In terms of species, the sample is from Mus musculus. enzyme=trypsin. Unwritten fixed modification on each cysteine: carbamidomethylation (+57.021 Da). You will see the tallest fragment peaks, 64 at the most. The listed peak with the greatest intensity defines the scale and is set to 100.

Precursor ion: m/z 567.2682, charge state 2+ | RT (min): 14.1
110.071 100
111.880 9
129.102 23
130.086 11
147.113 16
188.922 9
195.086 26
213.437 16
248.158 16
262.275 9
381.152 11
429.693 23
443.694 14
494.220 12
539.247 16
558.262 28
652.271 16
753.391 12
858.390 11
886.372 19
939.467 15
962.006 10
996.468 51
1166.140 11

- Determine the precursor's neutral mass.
  The value is 1132.522 Da, the product of (m/z − 1.00728) and 2.

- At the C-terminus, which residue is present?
  K = lysine.

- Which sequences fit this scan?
  1. HGADRDAYTK (prob. 0.99)

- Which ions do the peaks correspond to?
  110.07 [immonium H] | 129.10 [y1-H2O] | 130.09 [y1-NH3] | 147.11 [y1] | 195.09 [b2] | 248.16 [y2] | 381.15 [b4] | 443.69 [b8(2+)] | 494.22 [b9(2+)] | 558.26 [parent-H2O(2+)] | 652.27 [b6] | 753.39 [y6] | 858.39 [a8] | 886.37 [b8] | 939.47 [y8] | 996.47 [y9]